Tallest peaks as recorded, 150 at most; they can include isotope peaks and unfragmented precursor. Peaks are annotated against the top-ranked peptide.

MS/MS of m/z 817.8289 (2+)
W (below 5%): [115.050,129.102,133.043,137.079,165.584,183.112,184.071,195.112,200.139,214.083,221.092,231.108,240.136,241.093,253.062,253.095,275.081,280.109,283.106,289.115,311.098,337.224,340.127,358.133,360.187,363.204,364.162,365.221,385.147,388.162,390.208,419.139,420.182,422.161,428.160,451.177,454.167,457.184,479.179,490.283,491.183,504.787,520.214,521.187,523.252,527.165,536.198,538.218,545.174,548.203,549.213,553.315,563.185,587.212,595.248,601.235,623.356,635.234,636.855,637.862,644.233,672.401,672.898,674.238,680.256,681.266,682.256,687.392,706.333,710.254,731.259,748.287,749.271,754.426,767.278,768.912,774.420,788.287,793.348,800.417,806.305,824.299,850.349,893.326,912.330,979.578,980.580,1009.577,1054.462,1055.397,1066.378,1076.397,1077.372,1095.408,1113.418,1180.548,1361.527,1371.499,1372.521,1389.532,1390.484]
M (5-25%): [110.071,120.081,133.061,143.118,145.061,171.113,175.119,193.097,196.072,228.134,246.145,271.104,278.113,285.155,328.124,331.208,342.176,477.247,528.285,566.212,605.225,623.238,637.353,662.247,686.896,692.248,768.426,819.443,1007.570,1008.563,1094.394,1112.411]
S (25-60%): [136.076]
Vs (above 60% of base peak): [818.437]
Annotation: y2-H2O+ at 115.050, Imm-F at 120.081, Imm-C(cam) at 133.043, y2+ at 133.061, Imm-Y at 136.076, Imm-Y 13C at 137.079, b2+ at 145.061, b3-H2O+ at 214.083, y3-H2O+ at 228.134, y3+ at 246.145, b4-H2O+ at 271.104, internal-GGC(cam) at 275.081, internal-GGY at 278.113, y4-H2O+ at 285.155, b4+ at 289.115, b5-H2O+ at 328.124, y5+ at 360.187, b6-H2O+ at 385.147, y6+ at 523.252, b7-H2O+ at 545.174, b7+ at 563.185, b8-H2O+ at 692.248, b8+ at 710.254, b9-H2O+ at 749.271, b9+ at 767.278, y10-H2O+ at 793.348, b10+ at 824.299, b11-H2O+ at 893.326, y13-H2O+ at 1054.462, b13+ at 1055.397, b14-H2O+ at 1094.394, b14+ at 1112.411, b14+ 13C at 1113.418, a17+ at 1361.527, b17-H2O+ at 1371.499, b17+ at 1389.532
Possible identities: {"GSSGGGC(cam)FGGSSGGYGGLGG": "99%"}
Mods: carbamidomethylation on C7; Formula: C65H95N21O27S; Calculated monoisotopic mass: 1633.6427 Da; Mass error: +0.3 ppm; Share of listed intensity explained: 32%; Bonds covered: 11 of 19; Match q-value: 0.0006; Protein: Keratin, type I cytoskeletal 10 (KRT10, P13645); Position in protein: 60-79; Protein's organism: Homo sapiens; Precursor neutral mass: 1633.643 Da

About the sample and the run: The origin of the sample is Homo sapiens. Recorded for this sample: material: urine; method: Orbitrap Exploris 480, FAIMS 3 compensation voltages, 180 min gradient. The enzyme used for digestion was trypsin. Fragmentation technique: HCD.